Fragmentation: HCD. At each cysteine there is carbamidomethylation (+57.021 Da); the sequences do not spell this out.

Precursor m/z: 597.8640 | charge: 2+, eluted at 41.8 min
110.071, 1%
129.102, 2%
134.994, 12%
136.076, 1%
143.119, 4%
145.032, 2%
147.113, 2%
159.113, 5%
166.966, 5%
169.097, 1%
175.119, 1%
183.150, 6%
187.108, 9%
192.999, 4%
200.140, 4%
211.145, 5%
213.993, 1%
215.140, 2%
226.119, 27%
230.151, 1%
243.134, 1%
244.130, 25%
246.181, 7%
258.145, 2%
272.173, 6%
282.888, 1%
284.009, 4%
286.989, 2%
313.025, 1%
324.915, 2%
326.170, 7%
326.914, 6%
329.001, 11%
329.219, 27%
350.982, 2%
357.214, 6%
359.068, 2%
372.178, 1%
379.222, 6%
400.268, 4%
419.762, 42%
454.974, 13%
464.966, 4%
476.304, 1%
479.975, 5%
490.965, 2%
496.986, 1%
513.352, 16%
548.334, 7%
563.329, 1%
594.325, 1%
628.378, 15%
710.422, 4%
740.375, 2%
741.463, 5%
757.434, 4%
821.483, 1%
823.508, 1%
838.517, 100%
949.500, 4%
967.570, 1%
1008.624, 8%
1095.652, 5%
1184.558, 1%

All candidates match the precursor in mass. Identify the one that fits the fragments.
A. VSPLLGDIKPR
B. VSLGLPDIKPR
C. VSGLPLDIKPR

C
Compare the matched b and y ions: 9 for A, 12 for B and 15 for C.

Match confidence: very strong
Labelled peaks: [(838.517, "y7"), (419.762, "y7²⁺"), (329.219, "a4"), (226.119, "b3-H2O"), (244.130, "b3"), (513.352, "y4"), (628.378, "y5"), (187.108, "b2"), (1008.624, "y9"), (548.334, "y10²⁺"), (326.170, "PLD internal"), (272.173, "y2"), (183.150, "LP-CO internal"), (357.214, "b4"), (741.463, "y6"), (1095.652, "y10"), (211.145, "LP internal"), (159.113, "a2"), (400.268, "y3"), (258.145, "SGL internal"), (169.097, "b2-H2O"), (175.119, "y1"), (476.304, "y8²⁺"), (821.483, "y7-NH3")]